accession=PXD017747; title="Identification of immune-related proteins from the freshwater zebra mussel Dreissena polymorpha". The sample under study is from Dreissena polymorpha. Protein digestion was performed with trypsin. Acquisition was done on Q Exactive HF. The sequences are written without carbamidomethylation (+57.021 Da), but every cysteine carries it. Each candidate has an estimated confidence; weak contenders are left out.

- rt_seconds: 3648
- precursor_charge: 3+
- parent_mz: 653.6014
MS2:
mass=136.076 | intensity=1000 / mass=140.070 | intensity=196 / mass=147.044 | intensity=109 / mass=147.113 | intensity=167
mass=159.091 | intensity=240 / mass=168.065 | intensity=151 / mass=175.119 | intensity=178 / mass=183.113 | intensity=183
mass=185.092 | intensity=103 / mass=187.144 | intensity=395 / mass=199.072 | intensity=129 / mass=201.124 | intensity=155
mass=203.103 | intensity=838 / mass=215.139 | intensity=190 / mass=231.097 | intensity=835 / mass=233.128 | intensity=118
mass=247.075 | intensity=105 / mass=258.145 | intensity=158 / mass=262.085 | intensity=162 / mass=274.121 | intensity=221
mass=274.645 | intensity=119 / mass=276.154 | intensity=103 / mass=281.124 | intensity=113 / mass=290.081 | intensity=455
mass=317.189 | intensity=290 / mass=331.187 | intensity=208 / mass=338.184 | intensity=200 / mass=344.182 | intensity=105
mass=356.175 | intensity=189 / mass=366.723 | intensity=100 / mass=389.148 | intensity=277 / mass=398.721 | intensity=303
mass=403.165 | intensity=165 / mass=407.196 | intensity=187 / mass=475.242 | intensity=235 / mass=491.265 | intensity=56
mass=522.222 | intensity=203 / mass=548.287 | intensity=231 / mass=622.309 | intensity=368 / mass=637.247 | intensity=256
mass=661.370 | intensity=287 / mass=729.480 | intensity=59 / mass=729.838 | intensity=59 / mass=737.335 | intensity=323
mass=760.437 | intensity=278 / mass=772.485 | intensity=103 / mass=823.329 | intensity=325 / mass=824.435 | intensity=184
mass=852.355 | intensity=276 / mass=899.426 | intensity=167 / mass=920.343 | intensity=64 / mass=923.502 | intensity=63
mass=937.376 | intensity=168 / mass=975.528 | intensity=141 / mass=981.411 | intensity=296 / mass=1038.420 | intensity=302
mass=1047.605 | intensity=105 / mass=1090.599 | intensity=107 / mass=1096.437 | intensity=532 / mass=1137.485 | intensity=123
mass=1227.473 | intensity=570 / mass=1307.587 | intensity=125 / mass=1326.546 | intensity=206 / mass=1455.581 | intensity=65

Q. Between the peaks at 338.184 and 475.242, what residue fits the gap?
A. They sit 137.058 apart, and that matches histidine (H) (residue mass 137.059).

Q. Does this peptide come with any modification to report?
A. No, there is none to report.

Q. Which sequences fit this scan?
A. TELCEVMDEDDFHYR - 0.99

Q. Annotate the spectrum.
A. 136.08 imm. Y | 175.12 y1 | 203.10 a2 | 231.10 b2 | 247.08 internal MD | 262.09 internal CE-CO | 274.12 internal LC | 290.08 internal CE | 338.18 y2 | 344.18 b3 | 389.15 internal CEV | 403.17 internal ELC | 475.24 y3 | 622.31 y4 | 737.34 y5 | 852.36 y6 | 981.41 y7 | 1096.44 y8 | 1227.47 y9 | 1326.55 y10 | 1455.58 y11

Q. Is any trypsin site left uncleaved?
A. It has none.